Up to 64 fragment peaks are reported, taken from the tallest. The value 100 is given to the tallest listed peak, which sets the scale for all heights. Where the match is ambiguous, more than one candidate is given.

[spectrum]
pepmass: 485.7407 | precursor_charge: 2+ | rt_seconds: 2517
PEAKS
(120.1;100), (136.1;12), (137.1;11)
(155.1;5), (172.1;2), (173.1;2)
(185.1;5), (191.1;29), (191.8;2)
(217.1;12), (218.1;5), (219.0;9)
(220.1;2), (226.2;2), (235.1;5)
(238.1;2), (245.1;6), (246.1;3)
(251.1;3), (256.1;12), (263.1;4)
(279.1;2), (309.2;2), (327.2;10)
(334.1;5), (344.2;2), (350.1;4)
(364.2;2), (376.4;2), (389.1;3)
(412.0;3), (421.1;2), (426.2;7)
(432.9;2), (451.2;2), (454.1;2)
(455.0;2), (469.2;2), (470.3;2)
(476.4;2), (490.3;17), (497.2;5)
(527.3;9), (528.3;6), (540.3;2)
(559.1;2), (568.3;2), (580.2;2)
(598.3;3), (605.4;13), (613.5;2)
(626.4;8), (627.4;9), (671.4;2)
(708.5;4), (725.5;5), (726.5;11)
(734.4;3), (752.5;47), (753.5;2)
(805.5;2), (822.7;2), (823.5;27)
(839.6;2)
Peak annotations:
- 155.1: y1
- 256.1: y2
- 327.2: y3
- 490.3: y4
- 605.4: y5
- 752.5: y6
- 823.5: y7
- 219.0: b2
- 309.2: y3-H2O
- 734.4: y6-H2O
- 626.4: b5-H2O
- 191.1: a2
- 136.1: imm(Y)
- 753.5: y6 13C
Top candidate: FAFDYATK[Label:13C(6)15N(2)]
Chance of being right: 0.99
Precursor error: -1.9 ppm
Share of listed intensity explained: 42%
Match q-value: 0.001
Source protein: Isocitrate dehydrogenase [NAD] subunit beta, mitochondrial (IDH3B, O43837)
Residues: 200-207
Protein's organism: Homo sapiens
Observed mass: 969.467 Da
Residues whose order the peaks leave open: none

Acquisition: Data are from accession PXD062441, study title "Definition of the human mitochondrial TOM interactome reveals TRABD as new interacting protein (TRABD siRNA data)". Biological source: Homo sapiens. Sample details: strain: HEK293 Flp-In T-REx; material: whole cell lysate; medium: SILAC DMEM high glucose with 10% dialyzed FBS; time: 72 h after siRNA transfection; silac mix: TRABD siRNA versus non-targeting siRNA. The proteins underwent trypsin digestion. Measured on Orbitrap Ascend (HCD). Expect fragment mass errors of up to 0.5 m/z.